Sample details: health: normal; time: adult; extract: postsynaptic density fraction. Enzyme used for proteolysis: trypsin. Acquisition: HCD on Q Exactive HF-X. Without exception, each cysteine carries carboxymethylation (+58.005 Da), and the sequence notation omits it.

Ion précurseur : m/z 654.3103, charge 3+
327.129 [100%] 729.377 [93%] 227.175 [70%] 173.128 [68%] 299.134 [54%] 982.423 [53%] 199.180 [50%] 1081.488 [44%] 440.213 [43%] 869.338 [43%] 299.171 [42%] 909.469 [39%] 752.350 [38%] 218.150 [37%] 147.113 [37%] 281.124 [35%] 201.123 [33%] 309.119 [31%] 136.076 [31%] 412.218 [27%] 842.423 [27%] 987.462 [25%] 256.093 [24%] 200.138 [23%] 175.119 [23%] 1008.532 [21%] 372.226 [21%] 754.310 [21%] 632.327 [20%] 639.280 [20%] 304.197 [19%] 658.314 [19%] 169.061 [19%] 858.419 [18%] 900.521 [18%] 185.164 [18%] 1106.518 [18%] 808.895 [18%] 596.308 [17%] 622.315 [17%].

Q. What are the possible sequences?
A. EGSALMEGAKEEPGEEVAK
Confidence in the match: confident

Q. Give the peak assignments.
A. 147.11: y1, 169.06: b2-H2O, 200.14: y2-H2O, 201.12: y2-NH3, 218.15: y2, 256.09: b3-H2O, 327.13: b4-H2O, 440.21: b5-H2O, 622.32: y12 2+, 632.33: y6, 729.38: y7, 752.35: y14 2+, 808.90: y15 2+, 858.42: y8, 987.46: y9